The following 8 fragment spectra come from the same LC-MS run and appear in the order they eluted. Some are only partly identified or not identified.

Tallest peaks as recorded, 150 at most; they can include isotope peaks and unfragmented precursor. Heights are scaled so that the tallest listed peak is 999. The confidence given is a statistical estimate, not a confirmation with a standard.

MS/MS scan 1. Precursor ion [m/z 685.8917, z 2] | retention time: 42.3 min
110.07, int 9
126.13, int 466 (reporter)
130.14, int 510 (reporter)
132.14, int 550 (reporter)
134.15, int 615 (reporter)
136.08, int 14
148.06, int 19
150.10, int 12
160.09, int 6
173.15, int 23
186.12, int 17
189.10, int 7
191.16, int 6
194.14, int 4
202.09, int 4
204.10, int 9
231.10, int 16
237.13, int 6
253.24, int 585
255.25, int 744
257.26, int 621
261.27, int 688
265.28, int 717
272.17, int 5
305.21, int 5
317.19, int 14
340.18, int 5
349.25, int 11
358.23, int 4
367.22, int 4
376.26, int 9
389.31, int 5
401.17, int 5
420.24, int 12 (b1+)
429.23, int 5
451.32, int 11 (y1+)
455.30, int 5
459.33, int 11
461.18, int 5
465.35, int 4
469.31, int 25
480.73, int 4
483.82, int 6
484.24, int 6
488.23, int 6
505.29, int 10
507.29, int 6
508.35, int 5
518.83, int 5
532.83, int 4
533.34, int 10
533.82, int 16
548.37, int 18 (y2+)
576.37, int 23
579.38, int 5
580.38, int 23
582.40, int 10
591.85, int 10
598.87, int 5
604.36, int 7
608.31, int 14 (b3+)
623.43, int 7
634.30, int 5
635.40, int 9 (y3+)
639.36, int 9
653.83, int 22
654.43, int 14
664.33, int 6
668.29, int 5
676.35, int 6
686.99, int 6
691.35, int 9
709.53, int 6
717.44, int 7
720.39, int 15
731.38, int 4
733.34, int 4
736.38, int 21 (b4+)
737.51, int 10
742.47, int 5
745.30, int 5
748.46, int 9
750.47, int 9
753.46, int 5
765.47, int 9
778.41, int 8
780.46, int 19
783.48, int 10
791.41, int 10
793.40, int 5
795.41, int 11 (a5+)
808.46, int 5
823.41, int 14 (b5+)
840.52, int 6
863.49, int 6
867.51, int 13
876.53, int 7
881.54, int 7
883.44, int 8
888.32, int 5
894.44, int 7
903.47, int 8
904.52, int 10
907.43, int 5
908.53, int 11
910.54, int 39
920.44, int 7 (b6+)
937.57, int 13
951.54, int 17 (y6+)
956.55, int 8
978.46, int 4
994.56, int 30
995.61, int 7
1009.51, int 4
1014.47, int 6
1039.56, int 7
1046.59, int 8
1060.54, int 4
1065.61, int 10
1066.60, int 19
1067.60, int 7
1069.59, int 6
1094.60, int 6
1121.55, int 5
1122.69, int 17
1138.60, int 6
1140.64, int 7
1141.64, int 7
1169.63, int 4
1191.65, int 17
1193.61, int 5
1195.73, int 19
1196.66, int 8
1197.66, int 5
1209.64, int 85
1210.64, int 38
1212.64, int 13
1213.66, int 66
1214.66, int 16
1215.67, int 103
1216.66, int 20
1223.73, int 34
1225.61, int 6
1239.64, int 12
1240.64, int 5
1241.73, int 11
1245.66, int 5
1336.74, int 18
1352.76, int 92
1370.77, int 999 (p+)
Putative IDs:
#1 (+304.21)-DSTQSPK(+304.21), 0.90

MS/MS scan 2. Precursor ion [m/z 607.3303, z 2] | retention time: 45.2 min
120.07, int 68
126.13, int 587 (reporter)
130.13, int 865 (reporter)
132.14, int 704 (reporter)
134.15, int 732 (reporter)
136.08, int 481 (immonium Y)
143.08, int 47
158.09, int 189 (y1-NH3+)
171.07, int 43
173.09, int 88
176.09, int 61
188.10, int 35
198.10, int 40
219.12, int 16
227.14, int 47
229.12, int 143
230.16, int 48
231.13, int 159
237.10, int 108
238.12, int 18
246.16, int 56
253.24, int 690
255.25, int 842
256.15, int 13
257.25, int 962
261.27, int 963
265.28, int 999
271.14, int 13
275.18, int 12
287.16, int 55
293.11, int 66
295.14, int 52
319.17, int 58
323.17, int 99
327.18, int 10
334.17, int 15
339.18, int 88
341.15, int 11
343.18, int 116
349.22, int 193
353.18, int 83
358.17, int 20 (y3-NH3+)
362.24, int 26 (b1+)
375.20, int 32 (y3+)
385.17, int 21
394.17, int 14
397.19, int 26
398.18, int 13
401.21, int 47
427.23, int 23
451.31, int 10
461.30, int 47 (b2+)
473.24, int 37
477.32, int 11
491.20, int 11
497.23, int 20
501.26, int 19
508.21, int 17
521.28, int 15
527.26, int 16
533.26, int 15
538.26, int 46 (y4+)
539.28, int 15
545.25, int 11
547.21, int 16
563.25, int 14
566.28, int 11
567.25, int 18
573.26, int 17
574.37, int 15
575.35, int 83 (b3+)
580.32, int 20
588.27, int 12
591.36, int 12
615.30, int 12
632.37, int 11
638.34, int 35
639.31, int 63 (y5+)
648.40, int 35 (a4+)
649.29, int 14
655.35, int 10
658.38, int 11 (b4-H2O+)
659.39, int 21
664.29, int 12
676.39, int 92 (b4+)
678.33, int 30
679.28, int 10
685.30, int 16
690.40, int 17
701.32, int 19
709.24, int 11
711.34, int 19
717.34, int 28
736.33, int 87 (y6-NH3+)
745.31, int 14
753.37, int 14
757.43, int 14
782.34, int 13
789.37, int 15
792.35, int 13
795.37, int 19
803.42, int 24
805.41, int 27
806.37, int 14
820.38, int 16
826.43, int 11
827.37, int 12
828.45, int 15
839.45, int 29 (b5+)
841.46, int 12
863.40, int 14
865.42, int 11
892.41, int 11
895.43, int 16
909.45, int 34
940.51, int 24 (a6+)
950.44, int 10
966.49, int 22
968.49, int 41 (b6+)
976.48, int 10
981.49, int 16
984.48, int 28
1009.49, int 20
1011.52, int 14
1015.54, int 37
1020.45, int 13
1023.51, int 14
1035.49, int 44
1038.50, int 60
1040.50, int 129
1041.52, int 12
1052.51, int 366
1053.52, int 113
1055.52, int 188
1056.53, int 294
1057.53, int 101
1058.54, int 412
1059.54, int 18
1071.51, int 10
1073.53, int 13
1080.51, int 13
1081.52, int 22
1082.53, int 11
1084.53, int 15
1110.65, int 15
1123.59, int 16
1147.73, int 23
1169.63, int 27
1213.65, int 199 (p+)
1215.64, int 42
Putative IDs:
#1 (+304.21)-GVNTYEAR, 0.90

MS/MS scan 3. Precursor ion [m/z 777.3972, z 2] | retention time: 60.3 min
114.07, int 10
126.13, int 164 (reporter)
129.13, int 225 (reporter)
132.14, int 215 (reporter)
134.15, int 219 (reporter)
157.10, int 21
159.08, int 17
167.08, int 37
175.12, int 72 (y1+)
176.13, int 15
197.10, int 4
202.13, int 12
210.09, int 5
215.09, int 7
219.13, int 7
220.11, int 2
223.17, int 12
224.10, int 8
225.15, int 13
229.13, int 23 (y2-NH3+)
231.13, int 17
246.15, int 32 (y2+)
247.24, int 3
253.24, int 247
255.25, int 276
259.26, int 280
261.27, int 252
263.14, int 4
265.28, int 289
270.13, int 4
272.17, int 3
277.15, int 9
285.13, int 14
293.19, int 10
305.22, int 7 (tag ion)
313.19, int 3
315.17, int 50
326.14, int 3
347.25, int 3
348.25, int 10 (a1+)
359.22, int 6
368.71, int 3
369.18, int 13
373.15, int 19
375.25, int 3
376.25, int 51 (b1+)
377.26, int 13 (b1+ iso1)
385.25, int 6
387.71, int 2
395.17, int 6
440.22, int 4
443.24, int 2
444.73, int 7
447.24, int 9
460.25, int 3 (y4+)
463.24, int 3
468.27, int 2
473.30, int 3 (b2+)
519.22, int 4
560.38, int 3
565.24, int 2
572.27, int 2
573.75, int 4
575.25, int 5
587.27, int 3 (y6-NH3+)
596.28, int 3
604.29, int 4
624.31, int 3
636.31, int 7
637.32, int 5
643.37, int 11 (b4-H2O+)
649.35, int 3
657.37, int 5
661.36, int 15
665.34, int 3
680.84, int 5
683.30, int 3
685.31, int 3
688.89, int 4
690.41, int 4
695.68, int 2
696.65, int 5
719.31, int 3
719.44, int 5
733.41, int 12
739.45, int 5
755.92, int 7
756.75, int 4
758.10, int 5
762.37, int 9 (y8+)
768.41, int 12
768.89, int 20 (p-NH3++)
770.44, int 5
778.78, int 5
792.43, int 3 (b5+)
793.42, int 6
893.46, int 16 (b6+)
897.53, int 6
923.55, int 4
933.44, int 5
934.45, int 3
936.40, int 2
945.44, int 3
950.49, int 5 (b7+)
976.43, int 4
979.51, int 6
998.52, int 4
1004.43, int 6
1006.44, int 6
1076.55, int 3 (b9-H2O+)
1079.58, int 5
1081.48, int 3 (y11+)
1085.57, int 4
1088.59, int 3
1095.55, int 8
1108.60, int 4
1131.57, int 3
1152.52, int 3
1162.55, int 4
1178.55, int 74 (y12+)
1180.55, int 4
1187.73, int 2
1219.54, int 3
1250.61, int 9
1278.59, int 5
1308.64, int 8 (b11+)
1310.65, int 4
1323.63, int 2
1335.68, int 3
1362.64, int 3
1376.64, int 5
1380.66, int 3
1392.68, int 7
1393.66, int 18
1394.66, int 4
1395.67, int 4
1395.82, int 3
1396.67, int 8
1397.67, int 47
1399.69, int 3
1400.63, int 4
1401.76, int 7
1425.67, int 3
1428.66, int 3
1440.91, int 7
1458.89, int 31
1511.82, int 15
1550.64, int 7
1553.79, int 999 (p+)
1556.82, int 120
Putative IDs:
#1 (+304.21)-APSTMTGSGVDAR, 0.90

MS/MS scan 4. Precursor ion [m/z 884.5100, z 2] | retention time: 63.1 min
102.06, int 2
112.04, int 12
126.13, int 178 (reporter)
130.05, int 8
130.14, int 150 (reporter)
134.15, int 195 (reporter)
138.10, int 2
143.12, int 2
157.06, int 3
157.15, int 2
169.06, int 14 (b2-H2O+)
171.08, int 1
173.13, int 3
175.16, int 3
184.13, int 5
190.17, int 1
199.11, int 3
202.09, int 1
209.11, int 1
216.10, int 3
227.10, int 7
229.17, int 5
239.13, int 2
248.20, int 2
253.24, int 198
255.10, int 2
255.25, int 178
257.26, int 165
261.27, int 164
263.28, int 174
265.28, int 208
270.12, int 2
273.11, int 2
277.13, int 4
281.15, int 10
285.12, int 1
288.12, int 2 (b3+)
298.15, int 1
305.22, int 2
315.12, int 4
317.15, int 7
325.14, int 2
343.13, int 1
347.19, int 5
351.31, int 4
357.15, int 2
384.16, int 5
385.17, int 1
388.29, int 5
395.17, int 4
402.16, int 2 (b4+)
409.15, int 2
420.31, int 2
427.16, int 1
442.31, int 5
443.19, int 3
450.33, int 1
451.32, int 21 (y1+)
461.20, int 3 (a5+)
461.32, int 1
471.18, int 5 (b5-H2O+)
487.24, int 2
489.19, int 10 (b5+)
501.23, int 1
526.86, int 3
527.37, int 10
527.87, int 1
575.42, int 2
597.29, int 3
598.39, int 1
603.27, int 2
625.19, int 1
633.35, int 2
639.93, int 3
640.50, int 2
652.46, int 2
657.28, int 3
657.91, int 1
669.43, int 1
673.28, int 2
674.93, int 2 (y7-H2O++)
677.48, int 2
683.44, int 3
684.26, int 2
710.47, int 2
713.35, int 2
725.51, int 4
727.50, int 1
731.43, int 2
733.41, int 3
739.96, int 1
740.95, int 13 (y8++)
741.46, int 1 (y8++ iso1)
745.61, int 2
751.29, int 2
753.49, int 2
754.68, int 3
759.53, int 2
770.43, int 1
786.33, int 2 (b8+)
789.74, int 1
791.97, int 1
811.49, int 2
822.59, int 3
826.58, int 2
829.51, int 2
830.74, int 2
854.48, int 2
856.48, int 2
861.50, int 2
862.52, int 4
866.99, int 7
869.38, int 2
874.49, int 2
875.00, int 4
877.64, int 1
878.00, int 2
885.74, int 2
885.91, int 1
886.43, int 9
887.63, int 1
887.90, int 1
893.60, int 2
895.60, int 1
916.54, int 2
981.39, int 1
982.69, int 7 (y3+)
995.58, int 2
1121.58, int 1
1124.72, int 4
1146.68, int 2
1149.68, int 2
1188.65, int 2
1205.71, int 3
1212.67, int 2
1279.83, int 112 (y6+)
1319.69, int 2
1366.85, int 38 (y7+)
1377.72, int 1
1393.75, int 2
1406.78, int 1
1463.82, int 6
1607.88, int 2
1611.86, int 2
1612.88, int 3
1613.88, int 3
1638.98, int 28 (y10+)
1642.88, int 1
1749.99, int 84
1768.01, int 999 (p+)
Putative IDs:
#1 (+42.01)-SGTNSPEAVK(+304.21)K(+304.21), 0.90

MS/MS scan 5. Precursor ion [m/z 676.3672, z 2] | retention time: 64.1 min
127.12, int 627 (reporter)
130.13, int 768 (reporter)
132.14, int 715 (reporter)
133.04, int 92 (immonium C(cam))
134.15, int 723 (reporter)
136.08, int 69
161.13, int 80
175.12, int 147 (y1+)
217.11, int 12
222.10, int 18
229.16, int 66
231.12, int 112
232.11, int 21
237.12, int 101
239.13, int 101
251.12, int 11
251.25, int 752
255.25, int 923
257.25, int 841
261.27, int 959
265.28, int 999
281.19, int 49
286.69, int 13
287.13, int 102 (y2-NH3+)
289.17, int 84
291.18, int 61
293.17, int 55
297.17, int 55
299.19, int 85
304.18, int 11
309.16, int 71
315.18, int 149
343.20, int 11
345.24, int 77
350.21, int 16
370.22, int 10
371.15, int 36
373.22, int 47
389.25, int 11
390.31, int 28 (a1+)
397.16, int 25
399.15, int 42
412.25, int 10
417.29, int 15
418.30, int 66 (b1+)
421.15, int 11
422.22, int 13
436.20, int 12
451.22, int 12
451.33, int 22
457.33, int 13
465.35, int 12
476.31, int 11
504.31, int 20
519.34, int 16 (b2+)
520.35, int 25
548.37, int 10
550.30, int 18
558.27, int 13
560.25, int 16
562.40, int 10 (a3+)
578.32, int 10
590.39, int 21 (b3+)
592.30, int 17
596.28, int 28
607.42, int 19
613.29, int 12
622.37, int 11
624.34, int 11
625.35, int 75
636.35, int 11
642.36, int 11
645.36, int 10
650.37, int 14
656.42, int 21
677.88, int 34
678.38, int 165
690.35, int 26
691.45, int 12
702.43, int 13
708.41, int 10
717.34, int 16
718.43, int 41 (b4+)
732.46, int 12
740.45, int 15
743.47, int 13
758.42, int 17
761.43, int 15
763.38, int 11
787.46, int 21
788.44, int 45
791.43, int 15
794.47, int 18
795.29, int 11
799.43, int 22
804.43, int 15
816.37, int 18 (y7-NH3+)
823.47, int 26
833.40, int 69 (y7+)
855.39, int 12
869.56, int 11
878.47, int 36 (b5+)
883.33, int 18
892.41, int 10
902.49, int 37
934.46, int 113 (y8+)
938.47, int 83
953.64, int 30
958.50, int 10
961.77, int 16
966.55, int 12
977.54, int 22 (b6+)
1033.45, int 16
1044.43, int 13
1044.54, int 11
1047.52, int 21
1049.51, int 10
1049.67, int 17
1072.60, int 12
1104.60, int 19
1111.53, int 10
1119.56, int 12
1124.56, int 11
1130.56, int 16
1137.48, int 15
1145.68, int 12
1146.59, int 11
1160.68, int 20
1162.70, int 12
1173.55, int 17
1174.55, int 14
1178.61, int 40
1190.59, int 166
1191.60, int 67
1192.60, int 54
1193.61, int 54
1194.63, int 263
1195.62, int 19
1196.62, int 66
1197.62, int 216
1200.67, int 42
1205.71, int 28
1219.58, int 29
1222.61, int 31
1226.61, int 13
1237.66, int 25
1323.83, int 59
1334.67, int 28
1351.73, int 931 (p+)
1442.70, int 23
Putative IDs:
#1 (+304.21)-LTAQC(+57.02)VAER, 0.90

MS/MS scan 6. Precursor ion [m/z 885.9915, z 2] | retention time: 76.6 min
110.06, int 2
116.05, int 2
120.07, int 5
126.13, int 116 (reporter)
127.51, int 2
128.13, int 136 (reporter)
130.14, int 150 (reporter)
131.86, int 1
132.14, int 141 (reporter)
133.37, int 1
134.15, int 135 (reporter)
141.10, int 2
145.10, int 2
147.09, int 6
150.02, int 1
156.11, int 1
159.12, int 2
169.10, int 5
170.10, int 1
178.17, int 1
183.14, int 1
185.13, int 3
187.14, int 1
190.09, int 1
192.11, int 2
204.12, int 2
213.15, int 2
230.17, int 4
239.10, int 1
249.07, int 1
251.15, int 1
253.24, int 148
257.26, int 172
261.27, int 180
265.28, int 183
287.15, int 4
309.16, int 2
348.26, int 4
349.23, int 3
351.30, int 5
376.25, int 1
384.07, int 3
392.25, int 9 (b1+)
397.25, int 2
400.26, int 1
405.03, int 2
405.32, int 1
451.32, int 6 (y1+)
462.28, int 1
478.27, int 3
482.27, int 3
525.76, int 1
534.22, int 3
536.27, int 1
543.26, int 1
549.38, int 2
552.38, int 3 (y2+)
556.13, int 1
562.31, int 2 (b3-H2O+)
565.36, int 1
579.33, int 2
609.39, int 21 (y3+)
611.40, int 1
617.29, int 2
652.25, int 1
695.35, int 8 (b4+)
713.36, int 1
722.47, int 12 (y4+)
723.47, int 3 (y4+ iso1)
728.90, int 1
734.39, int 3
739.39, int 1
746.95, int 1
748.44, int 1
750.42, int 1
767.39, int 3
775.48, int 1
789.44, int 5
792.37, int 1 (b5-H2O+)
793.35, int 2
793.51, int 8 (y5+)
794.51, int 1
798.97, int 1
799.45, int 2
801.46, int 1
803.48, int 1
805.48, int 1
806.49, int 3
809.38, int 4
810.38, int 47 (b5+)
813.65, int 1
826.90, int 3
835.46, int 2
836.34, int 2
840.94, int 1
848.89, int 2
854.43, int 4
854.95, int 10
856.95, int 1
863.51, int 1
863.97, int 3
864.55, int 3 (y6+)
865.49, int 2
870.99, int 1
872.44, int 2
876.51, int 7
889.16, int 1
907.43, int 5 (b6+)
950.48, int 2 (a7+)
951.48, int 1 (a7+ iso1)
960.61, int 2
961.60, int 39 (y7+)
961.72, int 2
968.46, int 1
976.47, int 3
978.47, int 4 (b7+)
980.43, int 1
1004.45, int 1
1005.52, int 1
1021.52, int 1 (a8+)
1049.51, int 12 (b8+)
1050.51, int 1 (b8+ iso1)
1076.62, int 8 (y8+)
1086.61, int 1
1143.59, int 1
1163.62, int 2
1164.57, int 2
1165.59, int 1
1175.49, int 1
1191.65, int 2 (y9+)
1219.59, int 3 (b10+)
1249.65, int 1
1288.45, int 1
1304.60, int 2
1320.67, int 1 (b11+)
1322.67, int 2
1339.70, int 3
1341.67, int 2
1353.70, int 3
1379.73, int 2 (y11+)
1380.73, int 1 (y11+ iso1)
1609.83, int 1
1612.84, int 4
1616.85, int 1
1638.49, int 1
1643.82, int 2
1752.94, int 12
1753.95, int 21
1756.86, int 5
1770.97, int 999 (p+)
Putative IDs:
#1 (+304.21)-SSTDDPAALGTK(+304.21), 0.90

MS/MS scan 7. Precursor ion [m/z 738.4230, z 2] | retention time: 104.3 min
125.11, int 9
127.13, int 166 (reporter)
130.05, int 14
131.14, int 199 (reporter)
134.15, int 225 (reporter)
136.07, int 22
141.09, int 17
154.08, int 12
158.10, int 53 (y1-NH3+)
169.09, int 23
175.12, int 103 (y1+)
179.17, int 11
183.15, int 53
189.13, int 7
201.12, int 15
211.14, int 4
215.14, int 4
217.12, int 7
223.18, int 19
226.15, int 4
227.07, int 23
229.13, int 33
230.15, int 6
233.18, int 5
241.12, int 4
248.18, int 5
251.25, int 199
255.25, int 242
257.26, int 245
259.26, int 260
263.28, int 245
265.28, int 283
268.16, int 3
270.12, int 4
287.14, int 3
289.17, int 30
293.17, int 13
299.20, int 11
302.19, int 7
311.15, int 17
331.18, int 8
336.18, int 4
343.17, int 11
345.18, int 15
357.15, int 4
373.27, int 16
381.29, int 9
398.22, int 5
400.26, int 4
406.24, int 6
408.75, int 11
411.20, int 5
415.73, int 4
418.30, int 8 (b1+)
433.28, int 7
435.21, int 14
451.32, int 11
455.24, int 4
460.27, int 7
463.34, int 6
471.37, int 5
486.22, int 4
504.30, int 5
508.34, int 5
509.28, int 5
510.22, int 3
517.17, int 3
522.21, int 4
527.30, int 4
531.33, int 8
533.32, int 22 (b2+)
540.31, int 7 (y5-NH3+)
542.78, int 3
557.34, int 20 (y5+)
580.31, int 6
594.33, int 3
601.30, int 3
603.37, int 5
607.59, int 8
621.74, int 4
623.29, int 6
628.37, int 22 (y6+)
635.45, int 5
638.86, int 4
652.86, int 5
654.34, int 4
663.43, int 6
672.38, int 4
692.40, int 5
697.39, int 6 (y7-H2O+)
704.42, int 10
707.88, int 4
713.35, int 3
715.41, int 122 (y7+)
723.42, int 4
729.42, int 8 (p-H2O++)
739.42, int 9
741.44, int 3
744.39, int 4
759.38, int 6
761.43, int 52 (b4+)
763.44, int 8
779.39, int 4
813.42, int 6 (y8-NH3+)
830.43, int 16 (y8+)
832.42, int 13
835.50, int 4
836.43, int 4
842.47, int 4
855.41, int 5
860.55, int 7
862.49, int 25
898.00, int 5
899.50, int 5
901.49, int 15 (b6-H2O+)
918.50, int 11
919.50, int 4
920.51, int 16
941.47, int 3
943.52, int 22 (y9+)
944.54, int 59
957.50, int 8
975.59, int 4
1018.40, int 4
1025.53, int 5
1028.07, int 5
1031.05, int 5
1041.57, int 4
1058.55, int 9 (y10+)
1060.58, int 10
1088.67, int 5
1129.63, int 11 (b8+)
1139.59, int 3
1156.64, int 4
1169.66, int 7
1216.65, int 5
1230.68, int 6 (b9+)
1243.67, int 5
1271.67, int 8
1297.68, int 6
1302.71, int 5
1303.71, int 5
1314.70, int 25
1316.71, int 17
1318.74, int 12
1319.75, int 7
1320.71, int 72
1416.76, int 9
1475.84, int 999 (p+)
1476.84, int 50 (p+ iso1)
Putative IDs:
#1 (+304.21)-LDIDSAPITAR, 0.90

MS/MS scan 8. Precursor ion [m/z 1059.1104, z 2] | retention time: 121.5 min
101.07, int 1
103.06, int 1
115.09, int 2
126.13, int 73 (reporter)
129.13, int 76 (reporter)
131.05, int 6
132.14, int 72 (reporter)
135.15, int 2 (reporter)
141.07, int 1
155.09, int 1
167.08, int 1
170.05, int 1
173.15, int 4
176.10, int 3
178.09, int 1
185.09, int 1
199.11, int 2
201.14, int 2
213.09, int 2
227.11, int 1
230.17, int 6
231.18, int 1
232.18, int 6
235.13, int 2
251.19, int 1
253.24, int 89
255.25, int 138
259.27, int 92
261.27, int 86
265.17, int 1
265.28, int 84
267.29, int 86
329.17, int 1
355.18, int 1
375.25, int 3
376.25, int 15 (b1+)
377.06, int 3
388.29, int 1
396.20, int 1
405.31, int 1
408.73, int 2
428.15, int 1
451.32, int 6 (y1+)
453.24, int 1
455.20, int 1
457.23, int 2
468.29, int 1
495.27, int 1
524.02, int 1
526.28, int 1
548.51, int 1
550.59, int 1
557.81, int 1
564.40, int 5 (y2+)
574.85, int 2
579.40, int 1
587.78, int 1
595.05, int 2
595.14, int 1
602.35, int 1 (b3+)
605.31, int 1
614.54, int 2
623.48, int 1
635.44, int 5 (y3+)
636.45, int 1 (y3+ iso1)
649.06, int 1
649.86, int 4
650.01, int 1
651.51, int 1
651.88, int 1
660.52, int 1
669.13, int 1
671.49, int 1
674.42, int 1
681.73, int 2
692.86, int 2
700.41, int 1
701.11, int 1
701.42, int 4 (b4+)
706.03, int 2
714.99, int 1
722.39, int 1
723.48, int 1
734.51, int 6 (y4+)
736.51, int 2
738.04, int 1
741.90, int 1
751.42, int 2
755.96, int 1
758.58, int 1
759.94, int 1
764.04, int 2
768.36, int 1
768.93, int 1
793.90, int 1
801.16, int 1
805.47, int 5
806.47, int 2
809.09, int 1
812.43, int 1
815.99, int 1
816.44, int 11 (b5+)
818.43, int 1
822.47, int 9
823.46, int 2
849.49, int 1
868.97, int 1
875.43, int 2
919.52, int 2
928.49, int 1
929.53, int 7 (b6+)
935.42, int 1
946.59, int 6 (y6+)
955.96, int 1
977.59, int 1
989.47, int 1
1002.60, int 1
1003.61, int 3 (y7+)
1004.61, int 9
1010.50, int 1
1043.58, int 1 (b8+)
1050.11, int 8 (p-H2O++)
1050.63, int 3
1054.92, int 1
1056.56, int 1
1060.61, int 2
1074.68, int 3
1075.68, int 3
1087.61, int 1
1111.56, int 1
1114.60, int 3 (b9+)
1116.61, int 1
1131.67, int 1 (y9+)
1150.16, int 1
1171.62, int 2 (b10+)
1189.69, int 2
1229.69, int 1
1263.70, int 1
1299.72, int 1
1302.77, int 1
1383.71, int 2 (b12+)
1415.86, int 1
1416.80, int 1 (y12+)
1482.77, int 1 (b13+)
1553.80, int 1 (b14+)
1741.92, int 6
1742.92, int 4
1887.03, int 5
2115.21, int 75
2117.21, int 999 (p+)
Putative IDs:
#1 (+304.21)-APEVDIGGAGPDVALK(+304.21), 0.60

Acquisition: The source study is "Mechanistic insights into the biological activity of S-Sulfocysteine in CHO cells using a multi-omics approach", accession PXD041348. Sample species: Cricetulus griseus. Sample details: run type: fraction series; strain: CHO-K1 GS; material: cells; extract: tryptic peptides, high pH reversed-phase fraction; fraction: fraction 2. Proteins were cut into peptides with trypsin. MS used: timsTOF Pro.